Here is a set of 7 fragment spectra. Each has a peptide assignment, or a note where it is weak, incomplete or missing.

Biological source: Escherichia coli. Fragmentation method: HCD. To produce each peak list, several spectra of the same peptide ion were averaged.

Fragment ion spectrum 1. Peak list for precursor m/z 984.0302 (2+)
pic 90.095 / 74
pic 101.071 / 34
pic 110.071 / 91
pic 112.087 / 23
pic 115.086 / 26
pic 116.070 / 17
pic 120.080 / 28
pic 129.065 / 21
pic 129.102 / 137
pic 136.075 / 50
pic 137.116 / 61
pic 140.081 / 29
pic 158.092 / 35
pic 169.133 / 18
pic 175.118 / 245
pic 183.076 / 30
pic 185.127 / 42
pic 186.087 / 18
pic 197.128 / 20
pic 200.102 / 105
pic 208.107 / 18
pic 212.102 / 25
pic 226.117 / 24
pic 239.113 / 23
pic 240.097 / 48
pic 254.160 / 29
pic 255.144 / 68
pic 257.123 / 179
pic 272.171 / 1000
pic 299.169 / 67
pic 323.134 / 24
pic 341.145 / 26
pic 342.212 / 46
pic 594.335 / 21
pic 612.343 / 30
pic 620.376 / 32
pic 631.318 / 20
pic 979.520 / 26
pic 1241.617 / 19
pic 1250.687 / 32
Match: AQGIKNPVM[Carbamidomethyl]VGAIPFDPR
Assignment confidence: probable, 90%
Other contenders: none
Fragment annotation:
immonium Q 101.071
immonium R-NH3 112.087
immonium F 120.080
internal-GA 129.065
y1-NH3 158.092
internal-PV-CO 169.133
y1 175.118
b2-NH3 183.076
internal-AI 185.127
internal-QG 186.087
internal-PV 197.128
b2 200.102
internal-NP 212.102
b3-H2O 239.113
b3-NH3 240.097
y2-H2O 254.160
y2-NH3 255.144
b3 257.123
y2 272.171
internal-QGI 299.169
b6-H2O 594.335
b6 612.343
y5 631.318

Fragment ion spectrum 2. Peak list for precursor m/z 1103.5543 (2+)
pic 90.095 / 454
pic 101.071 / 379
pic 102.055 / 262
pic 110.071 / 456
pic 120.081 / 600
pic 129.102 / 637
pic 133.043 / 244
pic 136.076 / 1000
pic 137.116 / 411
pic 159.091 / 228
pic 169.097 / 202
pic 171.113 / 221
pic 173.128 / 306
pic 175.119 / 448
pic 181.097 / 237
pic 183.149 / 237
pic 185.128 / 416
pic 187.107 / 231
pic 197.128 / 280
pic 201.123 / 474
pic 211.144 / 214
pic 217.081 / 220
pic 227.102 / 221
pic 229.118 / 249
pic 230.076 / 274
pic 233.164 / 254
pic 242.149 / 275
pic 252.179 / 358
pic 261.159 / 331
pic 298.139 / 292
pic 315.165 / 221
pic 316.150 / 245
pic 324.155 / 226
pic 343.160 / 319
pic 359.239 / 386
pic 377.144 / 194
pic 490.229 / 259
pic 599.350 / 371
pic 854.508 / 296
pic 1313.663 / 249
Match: GVDVVAYANQDLVYSDLAAGR[Label:13C(6)15N(4)]
Assignment confidence: possible, 60%
Other contenders: VKEQWGKLTDDDMTIIEGK (unlikely, 15%)
The evidence is split between these peptides.
Fragment annotation (best match):
immonium Q 101.071
a2 129.102
immonium Y 136.076
y1 185.128
y2 242.149

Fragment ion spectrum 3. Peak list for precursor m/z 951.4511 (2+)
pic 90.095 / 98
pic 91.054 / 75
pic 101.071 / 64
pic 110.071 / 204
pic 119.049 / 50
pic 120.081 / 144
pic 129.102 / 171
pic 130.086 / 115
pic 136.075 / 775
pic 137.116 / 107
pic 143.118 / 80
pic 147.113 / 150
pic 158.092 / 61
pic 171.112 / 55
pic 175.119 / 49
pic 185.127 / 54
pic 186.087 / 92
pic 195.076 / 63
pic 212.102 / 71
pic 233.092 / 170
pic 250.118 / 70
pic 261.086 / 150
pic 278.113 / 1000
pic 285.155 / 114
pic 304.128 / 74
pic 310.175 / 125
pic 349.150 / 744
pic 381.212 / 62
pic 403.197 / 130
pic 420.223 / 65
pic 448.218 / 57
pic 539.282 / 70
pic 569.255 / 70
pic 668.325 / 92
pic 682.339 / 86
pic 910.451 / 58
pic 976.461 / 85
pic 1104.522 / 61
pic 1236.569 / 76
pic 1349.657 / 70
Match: YNAVIDQM[Carbamidomethyl]LEEGTAYK
Assignment confidence: probable, 90%
Other contenders: YNAVID[Carbamidomethyl]QMLEEGTAYK (unlikely, 5%)
Too few site-determining ions to place the modification firmly.
Fragment annotation (best match):
immonium Q 101.071
y1-H2O 129.102
y1-NH3 130.086
immonium Y 136.075
internal-AV-CO 143.118
y1 147.113
internal-NA-CO 158.092
internal-AV 171.112
internal-NA 186.087
a2 250.118
b2-NH3 261.086
b2 278.113
internal-NAV 285.155
y2 310.175
b3 349.150
y3 381.212
a4 420.223
b4 448.218
y5 539.282
y6 668.325
y8 910.451

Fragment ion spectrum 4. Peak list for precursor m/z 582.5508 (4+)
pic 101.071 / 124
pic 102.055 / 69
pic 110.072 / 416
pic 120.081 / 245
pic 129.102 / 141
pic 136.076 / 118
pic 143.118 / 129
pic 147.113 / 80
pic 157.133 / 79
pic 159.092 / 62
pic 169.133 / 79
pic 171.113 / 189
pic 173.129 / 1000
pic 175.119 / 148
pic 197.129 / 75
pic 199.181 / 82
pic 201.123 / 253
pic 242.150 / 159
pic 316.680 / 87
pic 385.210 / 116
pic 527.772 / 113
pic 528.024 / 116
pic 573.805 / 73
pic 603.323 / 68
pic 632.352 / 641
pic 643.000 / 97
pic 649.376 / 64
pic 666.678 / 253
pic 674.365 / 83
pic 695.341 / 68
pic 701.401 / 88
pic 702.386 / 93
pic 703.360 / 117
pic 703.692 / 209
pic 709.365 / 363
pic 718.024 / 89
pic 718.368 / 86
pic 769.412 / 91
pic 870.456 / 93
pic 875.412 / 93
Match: SIQ[Deamidated]AAMLRDDEILTHPVFNR
Assignment confidence: possible, 50%
Other contenders: SIQAAMLR[Deamidated]DDEILTHPVFNR (possible, 40%)
Too few site-determining ions to place the modification firmly.
Fragment annotation (best match):
immonium E 102.055
immonium H 110.072
immonium F 120.081
internal-PV-CO 169.133
a2 173.129
y1 175.119
internal-PV 197.129
b2 201.123
y5++ 316.680
y6++ 385.210
y5 632.352
y16+++ 643.000
y17+++ 666.678
b19+++ 718.368
y6 769.412
y7 870.456

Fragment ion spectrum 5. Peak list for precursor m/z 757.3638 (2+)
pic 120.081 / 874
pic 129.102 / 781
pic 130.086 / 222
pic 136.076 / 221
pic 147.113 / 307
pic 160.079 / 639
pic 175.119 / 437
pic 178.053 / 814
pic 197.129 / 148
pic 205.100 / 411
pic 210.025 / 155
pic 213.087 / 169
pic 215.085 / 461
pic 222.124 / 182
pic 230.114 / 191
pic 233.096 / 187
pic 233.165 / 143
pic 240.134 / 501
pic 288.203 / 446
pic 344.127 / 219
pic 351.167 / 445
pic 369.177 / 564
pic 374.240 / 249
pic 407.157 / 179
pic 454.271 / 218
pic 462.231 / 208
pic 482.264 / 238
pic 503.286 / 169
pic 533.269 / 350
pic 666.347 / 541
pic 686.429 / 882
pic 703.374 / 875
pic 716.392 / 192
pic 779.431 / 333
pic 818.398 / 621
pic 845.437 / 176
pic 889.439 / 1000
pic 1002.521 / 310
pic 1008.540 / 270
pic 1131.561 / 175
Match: QM[Oxidation]TETQIYENIK
Assignment confidence: probable, 90%
Other contenders: none
Fragment annotation:
y1-H2O 129.102
y1-NH3 130.086
immonium Y 136.076
y1 147.113
y3 374.240
y4 503.286
y5 666.347
y6 779.431
y8 1008.540

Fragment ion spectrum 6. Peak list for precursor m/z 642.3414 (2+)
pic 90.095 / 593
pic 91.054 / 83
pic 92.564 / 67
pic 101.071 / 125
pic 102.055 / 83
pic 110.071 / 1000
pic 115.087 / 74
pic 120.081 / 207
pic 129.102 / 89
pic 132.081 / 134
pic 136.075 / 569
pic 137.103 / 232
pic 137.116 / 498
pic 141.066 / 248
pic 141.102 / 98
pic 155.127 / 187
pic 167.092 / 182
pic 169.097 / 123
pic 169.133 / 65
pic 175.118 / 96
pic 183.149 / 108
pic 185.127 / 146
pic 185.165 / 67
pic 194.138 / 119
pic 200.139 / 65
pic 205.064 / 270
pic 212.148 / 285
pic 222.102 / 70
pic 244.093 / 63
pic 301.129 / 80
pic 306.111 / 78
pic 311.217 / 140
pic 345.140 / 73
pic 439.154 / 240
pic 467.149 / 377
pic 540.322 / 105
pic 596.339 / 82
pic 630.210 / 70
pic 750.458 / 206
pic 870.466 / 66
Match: M[Oxidation]GTLDPLGTNIK[Label:13C(6)15N(2)]
Assignment confidence: probable, 90%
Other contenders: none
Fragment annotation:
y1-H2O 137.116
b2-CH4SO 141.066
y1 155.127
b2 205.064
b3 306.111
y5 540.322
y7 750.458

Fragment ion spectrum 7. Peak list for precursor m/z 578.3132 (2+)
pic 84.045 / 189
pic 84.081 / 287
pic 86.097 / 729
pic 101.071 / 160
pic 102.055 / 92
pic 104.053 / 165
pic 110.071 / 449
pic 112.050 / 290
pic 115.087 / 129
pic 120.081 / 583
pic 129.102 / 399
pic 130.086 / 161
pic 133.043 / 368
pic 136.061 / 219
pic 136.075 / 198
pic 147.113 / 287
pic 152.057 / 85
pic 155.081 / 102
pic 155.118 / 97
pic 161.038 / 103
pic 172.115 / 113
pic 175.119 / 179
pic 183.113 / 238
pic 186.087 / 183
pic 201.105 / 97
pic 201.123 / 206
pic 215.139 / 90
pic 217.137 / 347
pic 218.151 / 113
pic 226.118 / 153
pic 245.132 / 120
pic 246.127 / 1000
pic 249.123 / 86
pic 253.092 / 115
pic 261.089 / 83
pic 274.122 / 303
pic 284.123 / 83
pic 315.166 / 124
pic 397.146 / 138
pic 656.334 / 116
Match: C[Carbamidomethyl]ILISGHDLK
Assignment confidence: probable, 90%
Other contenders: none
Fragment annotation:
immonium K-NH3 84.081
immonium L/I 86.097
immonium H 110.071
y1-H2O 129.102
y1-NH3 130.086
a1 133.043
y1 147.113
a2 246.127
b2 274.122
internal-SGHD 397.146
y6 656.334